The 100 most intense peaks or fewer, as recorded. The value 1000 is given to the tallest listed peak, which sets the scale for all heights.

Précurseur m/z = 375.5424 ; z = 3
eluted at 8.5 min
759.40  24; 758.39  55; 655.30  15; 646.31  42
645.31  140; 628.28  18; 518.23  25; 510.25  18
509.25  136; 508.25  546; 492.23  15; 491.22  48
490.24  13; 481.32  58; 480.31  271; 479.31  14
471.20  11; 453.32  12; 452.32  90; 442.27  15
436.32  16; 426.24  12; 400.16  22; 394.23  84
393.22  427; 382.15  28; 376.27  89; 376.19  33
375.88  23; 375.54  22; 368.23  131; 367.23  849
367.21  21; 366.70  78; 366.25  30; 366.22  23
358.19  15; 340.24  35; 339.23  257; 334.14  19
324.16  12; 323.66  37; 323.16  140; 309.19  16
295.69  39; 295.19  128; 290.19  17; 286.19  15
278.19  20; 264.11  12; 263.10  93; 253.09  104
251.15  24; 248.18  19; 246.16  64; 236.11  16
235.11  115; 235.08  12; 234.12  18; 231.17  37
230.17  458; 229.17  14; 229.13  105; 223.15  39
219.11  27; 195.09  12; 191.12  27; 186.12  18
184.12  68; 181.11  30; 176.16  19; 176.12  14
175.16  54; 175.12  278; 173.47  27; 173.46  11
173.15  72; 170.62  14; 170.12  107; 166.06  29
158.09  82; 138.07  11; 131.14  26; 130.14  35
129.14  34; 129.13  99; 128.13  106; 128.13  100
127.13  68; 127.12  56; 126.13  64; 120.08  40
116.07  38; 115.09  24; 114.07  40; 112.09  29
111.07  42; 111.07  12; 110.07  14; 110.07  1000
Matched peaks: y1+ = 175.12; y2+ = 246.16; y3+ = 393.22; y4+ = 508.25; y5+ = 645.31; y5++ = 323.16; y6+ = 758.39; b1+ = 367.23; b1++ = 184.12; b2+ = 480.31; b3++ = 309.19; b4++ = 366.70; y1-NH3+ = 158.09; y2-NH3+ = 229.13; y4-H2O+ = 490.24; y4-NH3+ = 491.22; y5-NH3+ = 628.28; a1+ = 339.23; a2+ = 452.32; parent+++ = 375.54; internal FA-CO = 191.12; internal FA = 219.11; internal LH-CO = 223.15; internal DF-CO = 235.11; internal LH = 251.15; internal HD = 253.09; internal DF = 263.10; internal DFA = 334.14; internal HDF = 400.16; internal HDFA = 471.20; H immonium = 110.07; R-NH3 immonium = 112.09; F immonium = 120.08; tag ion = 230.17; reporter = 126.13; reporter = 127.12; reporter = 127.13; reporter = 128.13; reporter = 128.13; reporter = 129.13; reporter = 129.14; reporter = 130.14; reporter = 131.14; H immonium isotope = 111.07; y1+ isotope = 176.12; tag ion isotope = 231.17; internal DF-CO isotope = 236.11; internal DF isotope = 264.11; y5++ isotope = 323.66; y5++ 2nd isotope = 324.16; a1+ isotope = 340.24; b4++ isotope = 367.21; b1+ isotope = 368.23; parent+++ isotope = 375.88; y3+ isotope = 394.23; a2+ isotope = 453.32; b2+ isotope = 481.32; y4-NH3+ isotope = 492.23; y4+ isotope = 509.25; y4+ 2nd isotope = 510.25; y5+ isotope = 646.31; y6+ isotope = 759.40
Possible identities:
* [TMT6plex]-HLHDFAR (confidence 99%)
Mods: a TMT 6/10/11-plex tag on the N-terminus; Calculated mass: 1123.6090 Da; Intensity explained: 86%; Bond coverage: 6 of 6; Neutral mass: 1123.605 Da

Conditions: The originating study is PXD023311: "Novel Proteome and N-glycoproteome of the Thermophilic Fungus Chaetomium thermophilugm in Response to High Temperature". Sampled organism(s): Thermochaetoides thermophila. Conditions of this sample: strain: CGMCC 3.17990; material: mycelium; medium: CCM medium; time: 3 days growth; temperature: 30, 50 and 55 °C mixed in one TMT set; fraction: 7. Protease used: trypsin. MS2 spectra: HCD, acquired on Q Exactive Plus.